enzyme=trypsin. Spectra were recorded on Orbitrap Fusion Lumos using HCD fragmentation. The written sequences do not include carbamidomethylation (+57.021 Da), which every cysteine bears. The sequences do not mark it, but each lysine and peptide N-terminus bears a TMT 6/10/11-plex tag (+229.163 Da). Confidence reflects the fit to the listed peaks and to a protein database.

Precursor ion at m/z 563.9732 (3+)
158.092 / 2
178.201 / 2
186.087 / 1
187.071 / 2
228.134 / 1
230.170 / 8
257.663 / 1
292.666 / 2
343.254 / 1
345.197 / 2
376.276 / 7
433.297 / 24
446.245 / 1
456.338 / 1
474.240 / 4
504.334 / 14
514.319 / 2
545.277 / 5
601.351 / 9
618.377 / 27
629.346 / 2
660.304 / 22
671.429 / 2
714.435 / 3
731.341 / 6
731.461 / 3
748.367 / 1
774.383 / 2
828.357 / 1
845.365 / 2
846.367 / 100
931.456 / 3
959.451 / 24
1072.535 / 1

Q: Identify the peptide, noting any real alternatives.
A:
1) DEADADLINAGK | high

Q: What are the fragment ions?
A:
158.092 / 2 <internal NA-CO>
178.201 / 2 <unknown>
186.087 / 1 <internal NA>
187.071 / 2 <internal AD>
228.134 / 1 <internal IN>
230.170 / 8 <tag ion>
257.663 / 1 <unknown>
292.666 / 2 <unknown>
343.254 / 1 <unknown>
345.197 / 2 <b1>
376.276 / 7 <y1>
433.297 / 24 <y2>
446.245 / 1 <a2>
456.338 / 1 <unknown>
474.240 / 4 <b2>
504.334 / 14 <y3>
514.319 / 2 <unknown>
545.277 / 5 <b3>
601.351 / 9 <y4-NH3>
618.377 / 27 <y4>
629.346 / 2 <unknown>
660.304 / 22 <b4>
671.429 / 2 <unknown>
714.435 / 3 <y5-NH3>
731.341 / 6 <b5>
731.461 / 3 <y5>
748.367 / 1 <unknown>
774.383 / 2 <unknown>
828.357 / 1 <b6-H2O>
845.365 / 2 <unknown>
846.367 / 100 <b6>
931.456 / 3 <a7>
959.451 / 24 <b7>
1072.535 / 1 <b8>

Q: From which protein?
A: Succinyl-CoA:3-ketoacid coenzyme A transferase 1, mitochondrial (Oxct1, Q9D0K2), residues 357 to 368.

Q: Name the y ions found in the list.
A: y1, y2, y3, y4 and y5.

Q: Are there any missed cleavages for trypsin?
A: Missed sites: 0.